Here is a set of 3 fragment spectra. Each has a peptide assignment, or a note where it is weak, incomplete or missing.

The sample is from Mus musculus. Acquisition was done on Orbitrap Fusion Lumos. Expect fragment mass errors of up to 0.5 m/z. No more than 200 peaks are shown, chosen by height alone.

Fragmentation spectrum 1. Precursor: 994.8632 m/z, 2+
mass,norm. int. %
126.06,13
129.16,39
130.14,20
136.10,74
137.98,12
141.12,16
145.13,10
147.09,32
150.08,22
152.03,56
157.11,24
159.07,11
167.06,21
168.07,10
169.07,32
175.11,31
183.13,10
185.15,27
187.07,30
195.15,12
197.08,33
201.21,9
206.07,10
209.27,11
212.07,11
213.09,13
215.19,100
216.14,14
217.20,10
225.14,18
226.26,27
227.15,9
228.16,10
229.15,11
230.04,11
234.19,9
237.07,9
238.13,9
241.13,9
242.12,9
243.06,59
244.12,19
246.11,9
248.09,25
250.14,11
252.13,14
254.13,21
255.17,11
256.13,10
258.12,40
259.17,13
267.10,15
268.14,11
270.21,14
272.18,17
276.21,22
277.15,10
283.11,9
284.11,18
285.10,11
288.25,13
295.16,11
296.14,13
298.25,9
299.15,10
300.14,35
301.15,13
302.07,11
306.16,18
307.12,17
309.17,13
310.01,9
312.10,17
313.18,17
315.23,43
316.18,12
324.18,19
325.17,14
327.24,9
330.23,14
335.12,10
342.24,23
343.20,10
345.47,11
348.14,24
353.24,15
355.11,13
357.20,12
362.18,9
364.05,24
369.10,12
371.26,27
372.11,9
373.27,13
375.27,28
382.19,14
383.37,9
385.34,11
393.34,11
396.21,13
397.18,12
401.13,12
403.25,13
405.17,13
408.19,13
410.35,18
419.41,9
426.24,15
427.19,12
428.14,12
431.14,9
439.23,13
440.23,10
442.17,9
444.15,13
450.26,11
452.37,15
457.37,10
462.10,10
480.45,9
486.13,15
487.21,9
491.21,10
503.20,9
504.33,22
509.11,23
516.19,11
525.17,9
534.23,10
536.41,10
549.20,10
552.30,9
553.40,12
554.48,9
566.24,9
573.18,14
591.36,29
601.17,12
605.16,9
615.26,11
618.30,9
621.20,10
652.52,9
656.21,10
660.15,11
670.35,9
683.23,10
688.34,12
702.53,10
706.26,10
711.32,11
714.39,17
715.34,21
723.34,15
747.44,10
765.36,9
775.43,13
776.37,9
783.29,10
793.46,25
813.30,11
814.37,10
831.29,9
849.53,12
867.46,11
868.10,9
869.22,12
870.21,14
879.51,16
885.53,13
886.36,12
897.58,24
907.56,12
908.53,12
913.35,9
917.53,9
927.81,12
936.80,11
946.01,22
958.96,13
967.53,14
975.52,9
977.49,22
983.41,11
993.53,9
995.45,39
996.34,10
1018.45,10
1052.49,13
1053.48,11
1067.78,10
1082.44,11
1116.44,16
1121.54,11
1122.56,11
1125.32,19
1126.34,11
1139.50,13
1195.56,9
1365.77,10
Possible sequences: {"ELVSS[Phospho]S[Phospho]SSGSDSDSEVEK": 0.25, "ELVS[Phospho]SS[Phospho]SSGSDSDSEVEK": 0.20, "ELVSSS[Phospho]S[Phospho]SGSDSDSEVEK": 0.15, "ELVS[Phospho]S[Phospho]SSSGSDSDSEVEK": 0.10, "another sequence or form": 0.30}
Same sequence; the site is what is uncertain.
Fragment ions under the best match:
147.09	y1 +K
276.21	y2 +E
375.27	y3 +V
504.33	y4 +E
591.36	y5 +S
793.46	y7 +SD
1052.49	y10 +GSD
1139.50	y11 +S
243.06	b2 +EL
342.24	b3 +V
129.16	y1-H2O
225.14	b2-H2O
983.41	b10-H3PO4
215.19	a2

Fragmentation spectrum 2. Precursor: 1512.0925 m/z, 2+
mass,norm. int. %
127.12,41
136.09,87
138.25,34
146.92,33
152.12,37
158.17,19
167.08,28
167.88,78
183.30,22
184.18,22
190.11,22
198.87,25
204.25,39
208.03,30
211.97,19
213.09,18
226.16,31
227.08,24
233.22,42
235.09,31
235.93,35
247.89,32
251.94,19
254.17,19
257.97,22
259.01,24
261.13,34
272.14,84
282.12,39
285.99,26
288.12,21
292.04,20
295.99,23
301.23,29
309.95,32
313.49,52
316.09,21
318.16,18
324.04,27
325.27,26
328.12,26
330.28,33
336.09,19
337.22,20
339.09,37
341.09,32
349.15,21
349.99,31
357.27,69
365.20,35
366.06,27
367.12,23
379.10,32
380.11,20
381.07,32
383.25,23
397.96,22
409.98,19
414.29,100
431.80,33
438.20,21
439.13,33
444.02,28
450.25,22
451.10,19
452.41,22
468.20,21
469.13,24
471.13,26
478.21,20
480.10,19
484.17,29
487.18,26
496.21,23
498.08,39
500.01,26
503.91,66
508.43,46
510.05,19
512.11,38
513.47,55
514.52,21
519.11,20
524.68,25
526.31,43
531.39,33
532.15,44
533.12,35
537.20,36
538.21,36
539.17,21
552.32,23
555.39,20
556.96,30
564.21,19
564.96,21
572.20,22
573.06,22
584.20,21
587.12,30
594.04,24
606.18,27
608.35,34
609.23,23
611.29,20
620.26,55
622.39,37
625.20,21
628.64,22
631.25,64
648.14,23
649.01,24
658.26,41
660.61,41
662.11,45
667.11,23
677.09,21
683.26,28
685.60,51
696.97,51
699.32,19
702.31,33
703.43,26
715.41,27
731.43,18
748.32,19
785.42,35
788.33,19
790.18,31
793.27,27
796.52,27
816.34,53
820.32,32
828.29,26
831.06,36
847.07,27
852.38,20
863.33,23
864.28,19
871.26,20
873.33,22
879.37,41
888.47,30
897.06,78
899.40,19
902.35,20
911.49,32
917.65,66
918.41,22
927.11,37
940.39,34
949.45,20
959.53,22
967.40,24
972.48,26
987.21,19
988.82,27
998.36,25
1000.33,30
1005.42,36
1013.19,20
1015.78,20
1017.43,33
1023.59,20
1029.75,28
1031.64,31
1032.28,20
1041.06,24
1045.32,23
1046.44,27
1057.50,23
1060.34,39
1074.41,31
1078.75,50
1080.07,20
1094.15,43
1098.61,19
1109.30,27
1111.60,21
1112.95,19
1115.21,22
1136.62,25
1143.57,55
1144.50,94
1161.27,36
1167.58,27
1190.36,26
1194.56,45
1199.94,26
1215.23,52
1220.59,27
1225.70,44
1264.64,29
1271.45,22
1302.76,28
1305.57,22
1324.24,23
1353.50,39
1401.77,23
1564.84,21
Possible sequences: unassigned

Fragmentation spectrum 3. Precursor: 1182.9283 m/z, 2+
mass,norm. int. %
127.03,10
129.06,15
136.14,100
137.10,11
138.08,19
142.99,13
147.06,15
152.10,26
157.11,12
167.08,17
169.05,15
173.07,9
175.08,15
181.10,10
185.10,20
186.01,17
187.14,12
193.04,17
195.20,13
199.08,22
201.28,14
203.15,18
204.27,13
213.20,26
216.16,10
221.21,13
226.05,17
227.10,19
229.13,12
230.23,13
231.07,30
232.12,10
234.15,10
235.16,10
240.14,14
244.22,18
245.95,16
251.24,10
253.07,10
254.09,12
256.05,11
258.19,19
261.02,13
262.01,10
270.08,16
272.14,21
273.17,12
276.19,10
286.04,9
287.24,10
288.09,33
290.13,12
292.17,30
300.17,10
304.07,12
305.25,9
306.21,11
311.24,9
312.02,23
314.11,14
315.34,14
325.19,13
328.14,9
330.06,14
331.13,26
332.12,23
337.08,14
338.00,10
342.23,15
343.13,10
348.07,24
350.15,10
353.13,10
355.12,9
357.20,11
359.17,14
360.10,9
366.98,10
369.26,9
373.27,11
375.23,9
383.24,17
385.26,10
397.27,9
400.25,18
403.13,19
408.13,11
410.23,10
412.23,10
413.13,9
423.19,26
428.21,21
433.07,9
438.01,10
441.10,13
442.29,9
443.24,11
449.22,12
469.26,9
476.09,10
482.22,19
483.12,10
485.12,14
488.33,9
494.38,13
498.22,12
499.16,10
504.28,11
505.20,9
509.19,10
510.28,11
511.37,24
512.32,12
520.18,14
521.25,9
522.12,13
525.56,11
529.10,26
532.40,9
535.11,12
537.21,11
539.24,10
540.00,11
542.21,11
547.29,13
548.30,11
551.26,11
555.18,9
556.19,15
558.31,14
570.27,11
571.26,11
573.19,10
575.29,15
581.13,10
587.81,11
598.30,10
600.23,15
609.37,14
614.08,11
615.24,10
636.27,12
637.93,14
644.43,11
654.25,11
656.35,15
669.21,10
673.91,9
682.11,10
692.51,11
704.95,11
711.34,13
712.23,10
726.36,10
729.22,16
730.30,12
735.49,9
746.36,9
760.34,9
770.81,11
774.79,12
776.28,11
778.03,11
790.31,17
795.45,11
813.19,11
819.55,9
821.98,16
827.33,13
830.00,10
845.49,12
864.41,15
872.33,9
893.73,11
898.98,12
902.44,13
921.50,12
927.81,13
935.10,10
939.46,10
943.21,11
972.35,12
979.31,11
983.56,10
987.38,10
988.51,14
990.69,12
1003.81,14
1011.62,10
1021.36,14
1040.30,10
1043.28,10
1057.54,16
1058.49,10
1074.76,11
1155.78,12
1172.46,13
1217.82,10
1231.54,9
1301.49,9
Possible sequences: {"TEGYAAFQEDS[Phospho]SGDEAES[Phospho]PSK": 0.90, "TEGYAAFQEDSS[Phospho]GDEAES[Phospho]PSK": 0.05}
Same sequence; the site is what is uncertain.
Modified residues: phosphorylation on S11 and phosphorylation on S18
Species: Mus musculus
Fragment ions under the best match:
147.06	y1 +K
234.15	y2 +S
331.13	y3 +P
498.22	y4 +S[Phospho]
827.33	y7 +EAE
231.07	b2 +TE
288.09	b3 +G
522.12	b5 +YA
400.25	y4-H3PO4
600.23	y6-H3PO4
729.22	y7-H3PO4
270.08	b3-H2O
433.07	b4-H2O
504.28	b5-H2O
575.29	b6-H2O
979.31	b9-H2O
203.15	a2
136.14	immonium Y